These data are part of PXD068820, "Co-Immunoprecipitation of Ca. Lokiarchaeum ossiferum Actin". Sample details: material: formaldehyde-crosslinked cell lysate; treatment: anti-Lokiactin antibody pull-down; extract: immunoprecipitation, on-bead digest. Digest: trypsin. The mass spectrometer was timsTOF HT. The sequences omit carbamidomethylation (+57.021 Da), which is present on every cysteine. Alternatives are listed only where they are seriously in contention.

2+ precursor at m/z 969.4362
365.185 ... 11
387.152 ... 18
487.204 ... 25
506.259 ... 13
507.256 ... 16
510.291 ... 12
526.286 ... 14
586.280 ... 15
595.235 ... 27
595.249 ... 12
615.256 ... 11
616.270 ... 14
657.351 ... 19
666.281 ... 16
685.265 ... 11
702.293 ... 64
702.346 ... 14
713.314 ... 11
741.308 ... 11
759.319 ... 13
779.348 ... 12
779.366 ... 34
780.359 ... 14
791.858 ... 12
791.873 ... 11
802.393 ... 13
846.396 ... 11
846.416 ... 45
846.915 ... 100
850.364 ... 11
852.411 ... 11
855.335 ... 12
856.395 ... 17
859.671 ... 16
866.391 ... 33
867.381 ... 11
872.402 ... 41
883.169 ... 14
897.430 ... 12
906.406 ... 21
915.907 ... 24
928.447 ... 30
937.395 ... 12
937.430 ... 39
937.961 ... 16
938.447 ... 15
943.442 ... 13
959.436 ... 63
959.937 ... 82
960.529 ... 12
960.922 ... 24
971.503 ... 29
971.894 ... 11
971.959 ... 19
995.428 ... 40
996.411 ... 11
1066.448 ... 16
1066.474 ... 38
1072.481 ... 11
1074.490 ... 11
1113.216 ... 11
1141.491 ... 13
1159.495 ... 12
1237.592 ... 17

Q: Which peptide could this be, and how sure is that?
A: DLEEQSGIAESLADDMSK, 0.99

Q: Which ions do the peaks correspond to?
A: y3 365.185 | internal EEQ 387.152 | b4 487.204 | y5 595.235 | b5 615.256 | y6 666.281 | b6-NH3 685.265 | b6 702.293 | b7-H2O 741.308 | b7 759.319 | y7 779.366 | y8 866.391 | b8 872.402 | b9 943.442 | p-NH3^2 960.922 | y9 995.428 | y10 1066.474 | b10 1072.481 | b11-H2O 1141.491 | b11 1159.495

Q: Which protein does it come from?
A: Chromosome partition protein Smc (NEF87_001709, A0ABY6HS80), residues 581 to 598.

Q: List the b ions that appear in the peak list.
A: b4, b5, b6, b7, b8, b9, b10 and b11.